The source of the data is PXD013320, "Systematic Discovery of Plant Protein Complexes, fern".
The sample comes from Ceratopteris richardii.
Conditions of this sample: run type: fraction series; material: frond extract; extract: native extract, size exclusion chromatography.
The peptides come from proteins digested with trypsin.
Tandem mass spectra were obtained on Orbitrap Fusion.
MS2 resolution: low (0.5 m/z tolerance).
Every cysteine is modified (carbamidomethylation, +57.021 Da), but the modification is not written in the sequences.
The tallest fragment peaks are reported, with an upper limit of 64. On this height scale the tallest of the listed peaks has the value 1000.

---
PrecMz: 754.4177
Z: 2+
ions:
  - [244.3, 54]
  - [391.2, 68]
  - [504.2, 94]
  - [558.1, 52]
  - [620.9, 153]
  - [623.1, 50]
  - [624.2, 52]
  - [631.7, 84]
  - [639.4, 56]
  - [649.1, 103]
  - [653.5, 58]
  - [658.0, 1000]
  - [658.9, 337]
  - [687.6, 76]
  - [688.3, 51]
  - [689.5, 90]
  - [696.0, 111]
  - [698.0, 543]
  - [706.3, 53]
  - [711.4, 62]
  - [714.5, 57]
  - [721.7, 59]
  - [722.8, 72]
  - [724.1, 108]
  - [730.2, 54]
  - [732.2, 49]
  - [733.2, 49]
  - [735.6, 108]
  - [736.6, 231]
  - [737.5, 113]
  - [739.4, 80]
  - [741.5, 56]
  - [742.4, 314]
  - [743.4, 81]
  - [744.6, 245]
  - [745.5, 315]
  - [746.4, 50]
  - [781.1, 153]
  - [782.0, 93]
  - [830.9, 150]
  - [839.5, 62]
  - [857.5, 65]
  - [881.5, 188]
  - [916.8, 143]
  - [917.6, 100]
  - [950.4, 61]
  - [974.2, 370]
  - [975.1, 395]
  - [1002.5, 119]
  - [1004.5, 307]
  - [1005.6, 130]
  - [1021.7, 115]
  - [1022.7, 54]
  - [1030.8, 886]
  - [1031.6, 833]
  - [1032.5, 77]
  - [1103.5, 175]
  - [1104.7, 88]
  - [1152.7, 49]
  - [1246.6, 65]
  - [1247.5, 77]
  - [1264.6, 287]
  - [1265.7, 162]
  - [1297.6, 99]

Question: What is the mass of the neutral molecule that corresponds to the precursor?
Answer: 1506.821 Da. Working: subtract the proton mass 1.00728 from the m/z, then multiply by 2.

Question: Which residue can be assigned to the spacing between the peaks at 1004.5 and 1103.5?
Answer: Measured gap 99.0 versus residue mass 99.1: a match to valine (V).

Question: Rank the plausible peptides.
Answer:
1) IPGHVFDAINSLPK	confident

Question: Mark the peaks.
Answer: 244.3 [y2 +PK]; 558.1 [y5 +NSL]; 742.4 [y7 +AI]; 857.5 [y8 +D]; 1004.5 [y9 +F]; 1103.5 [y10 +V]; 620.9 [y11(2+) +H]; 1297.6 [y12 +G]; 698.0 [y13(2+) +P]; 504.2 [b5]; 950.4 [b9]; 1264.6 [b12 +NSL]; 653.5 [y6-18]; 839.5 [y8-18]; 1246.6 [b12-18]; 1247.5 [b12-17]; 745.5 [precursor-18(2+)]; 743.4 [y7 M+1]; 1005.6 [y9 M+1]; 1104.7 [y10 M+1]; 1265.7 [b12 M+1]

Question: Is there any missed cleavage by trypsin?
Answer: Zero.

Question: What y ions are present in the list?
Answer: y2, y5, y7, y8, y9, y10, y11, y12 and y13.

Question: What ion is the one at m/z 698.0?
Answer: You are looking at y13(2+) at m/z 698.0, which corresponds to the last 13 residues (PGHVFDAINSLPK), charge 2+.

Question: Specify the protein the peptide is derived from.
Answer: Citrate synthase (KP509_34G074100, A0A8T2QLN8), residues 149 to 162.